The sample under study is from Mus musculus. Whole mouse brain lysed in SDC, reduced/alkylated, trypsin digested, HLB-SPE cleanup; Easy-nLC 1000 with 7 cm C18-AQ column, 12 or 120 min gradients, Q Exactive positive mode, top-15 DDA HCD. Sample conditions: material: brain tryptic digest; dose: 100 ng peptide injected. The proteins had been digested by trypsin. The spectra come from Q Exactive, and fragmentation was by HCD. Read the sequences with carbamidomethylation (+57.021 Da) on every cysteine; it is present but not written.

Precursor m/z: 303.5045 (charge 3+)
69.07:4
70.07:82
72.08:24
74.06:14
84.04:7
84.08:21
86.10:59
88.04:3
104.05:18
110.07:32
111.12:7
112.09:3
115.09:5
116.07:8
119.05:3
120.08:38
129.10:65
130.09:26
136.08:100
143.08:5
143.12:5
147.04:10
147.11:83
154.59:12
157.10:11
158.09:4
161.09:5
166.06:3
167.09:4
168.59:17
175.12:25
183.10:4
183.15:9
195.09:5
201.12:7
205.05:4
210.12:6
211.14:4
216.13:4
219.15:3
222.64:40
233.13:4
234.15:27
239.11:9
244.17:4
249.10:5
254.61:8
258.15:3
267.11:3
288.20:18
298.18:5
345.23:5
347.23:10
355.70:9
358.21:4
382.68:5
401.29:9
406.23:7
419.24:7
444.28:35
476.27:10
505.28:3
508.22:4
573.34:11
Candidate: PTHGDIIR, probability 0.80; or something unlisted, probability 0.20
Neutral mass: 907.492 Da
Assignments:
69.07:4 unassigned
70.07:82 imm. P
72.08:24 unassigned
74.06:14 imm. T
84.04:7 unassigned
84.08:21 unassigned
86.10:59 imm. L/I
88.04:3 imm. D
104.05:18 unassigned
110.07:32 imm. H
111.12:7 unassigned
112.09:3 imm. R-NH3
115.09:5 unassigned
116.07:8 unassigned
119.05:3 unassigned
120.08:38 unassigned
129.10:65 unassigned
130.09:26 unassigned
136.08:100 unassigned
143.08:5 unassigned
143.12:5 unassigned
147.04:10 unassigned
147.11:83 unassigned
154.59:12 unassigned
157.10:11 unassigned
158.09:4 y1-NH3
161.09:5 unassigned
166.06:3 unassigned
167.09:4 unassigned
168.59:17 b3^2
175.12:25 y1
183.10:4 unassigned
183.15:9 unassigned
195.09:5 unassigned
201.12:7 unassigned
205.05:4 unassigned
210.12:6 unassigned
211.14:4 unassigned
216.13:4 unassigned
219.15:3 unassigned
222.64:40 unassigned
233.13:4 unassigned
234.15:27 unassigned
239.11:9 unassigned
244.17:4 unassigned
249.10:5 unassigned
254.61:8 b5^2
258.15:3 unassigned
267.11:3 unassigned
288.20:18 y2
298.18:5 unassigned
345.23:5 unassigned
347.23:10 unassigned
355.70:9 y6^2
358.21:4 unassigned
382.68:5 unassigned
401.29:9 y3
406.23:7 y7^2
419.24:7 unassigned
444.28:35 unassigned
476.27:10 unassigned
505.28:3 unassigned
508.22:4 b5
573.34:11 y5